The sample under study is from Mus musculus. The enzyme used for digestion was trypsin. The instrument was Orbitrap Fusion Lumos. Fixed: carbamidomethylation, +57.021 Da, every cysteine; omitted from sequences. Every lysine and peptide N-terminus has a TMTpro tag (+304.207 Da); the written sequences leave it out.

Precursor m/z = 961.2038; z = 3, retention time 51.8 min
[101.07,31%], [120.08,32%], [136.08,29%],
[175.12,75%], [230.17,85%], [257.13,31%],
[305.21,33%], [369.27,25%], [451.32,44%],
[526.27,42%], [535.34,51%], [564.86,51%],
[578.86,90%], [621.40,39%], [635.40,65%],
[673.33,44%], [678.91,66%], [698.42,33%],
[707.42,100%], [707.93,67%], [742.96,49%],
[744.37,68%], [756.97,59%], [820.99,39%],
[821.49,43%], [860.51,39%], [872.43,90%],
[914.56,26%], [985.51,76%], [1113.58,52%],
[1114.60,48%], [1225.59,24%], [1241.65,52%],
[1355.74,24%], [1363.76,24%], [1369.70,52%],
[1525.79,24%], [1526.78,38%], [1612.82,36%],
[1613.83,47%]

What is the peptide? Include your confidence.
KFANSLSGVQQQLQAFSTYR
P(correct): 99%

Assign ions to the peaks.
707.42 → b8++
578.86 → b5++
872.43 → y7+
985.51 → y8+
175.12 → y1+
744.37 → y6+
678.91 → b7++
635.40 → b6++
756.97 → b9++
1241.65 → y10+
1369.70 → y11+
1113.58 → y9+
535.34 → b4++
1613.83 → y14+ 13C
673.33 → y5+
821.49 → b10++ 13C
526.27 → y4+
820.99 → b10++
1526.78 → y13+ 13C
1612.82 → y14+
698.42 → b8-H2O++
305.21 → cleaved tag
120.08 → immonium F
257.13 → int QQ
101.07 → immonium Q
136.08 → immonium Y
369.27 → b1++
1525.79 → y13+